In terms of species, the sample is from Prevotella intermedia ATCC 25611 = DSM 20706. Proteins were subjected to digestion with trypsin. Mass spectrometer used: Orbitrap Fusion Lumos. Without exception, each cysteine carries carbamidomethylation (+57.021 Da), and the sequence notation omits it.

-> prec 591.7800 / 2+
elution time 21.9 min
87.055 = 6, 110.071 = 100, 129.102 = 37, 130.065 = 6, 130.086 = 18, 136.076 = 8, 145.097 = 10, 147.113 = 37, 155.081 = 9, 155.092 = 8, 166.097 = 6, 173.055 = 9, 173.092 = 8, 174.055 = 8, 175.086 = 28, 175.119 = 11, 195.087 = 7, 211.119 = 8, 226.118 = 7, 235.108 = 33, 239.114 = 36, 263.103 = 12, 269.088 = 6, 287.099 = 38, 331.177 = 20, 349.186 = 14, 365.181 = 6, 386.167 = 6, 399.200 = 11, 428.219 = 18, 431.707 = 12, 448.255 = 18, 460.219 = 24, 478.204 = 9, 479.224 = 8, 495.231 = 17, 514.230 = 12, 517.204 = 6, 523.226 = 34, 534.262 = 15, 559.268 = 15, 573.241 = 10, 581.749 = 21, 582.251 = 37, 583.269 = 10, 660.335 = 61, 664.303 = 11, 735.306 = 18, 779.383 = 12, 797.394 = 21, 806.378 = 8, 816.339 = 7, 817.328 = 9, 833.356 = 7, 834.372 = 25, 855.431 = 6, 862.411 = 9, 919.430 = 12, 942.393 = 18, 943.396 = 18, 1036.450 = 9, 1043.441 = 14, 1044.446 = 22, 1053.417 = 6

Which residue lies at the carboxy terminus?
K = lysine.

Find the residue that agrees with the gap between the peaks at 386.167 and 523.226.
A difference of 137.059 is observed; it matches histidine (H), residue mass 137.059.

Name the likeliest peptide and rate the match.
DGNVHPDVW[Oxidation]K
Assignment confidence: fairly high

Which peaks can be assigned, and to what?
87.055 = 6 immonium N, 110.071 = 100 immonium H, 129.102 = 37 y1-H2O, 130.065 = 6 ?, 130.086 = 18 y1-NH3, 136.076 = 8 ?, 145.097 = 10 ?, 147.113 = 37 y1, 155.081 = 9 ?, 155.092 = 8 ?, 166.097 = 6 ?, 173.055 = 9 b2, 173.092 = 8 ?, 174.055 = 8 ?, 175.086 = 28 ?, 175.119 = 11 ?, 195.087 = 7 ?, 211.119 = 8 ?, 226.118 = 7 ?, 235.108 = 33 ?, 239.114 = 36 ?, 263.103 = 12 ?, 269.088 = 6 b3-H2O, 287.099 = 38 b3, 331.177 = 20 y2-H2O, 349.186 = 14 y2, 365.181 = 6 ?, 386.167 = 6 b4, 399.200 = 11 y6²⁺, 428.219 = 18 ?, 431.707 = 12 ?, 448.255 = 18 y3, 460.219 = 24 ?, 478.204 = 9 ?, 479.224 = 8 ?, 495.231 = 17 a5, 514.230 = 12 internal PDVW[Oxidation], 517.204 = 6 ?, 523.226 = 34 b5, 534.262 = 15 y9²⁺, 559.268 = 15 ?, 573.241 = 10 ?, 581.749 = 21 ?, 582.251 = 37 ?, 583.269 = 10 precursor-NH3²⁺, 660.335 = 61 y5, 664.303 = 11 ?, 735.306 = 18 b7, 779.383 = 12 y6-H2O, 797.394 = 21 y6, 806.378 = 8 a8, 816.339 = 7 ?, 817.328 = 9 ?, 833.356 = 7 ?, 834.372 = 25 b8, 855.431 = 6 ?, 862.411 = 9 ?, 919.430 = 12 ?, 942.393 = 18 ?, 943.396 = 18 ?, 1036.450 = 9 b9, 1043.441 = 14 ?, 1044.446 = 22 ?, 1053.417 = 6 ?

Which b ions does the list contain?
b2, b3, b4, b5, b7, b8 and b9.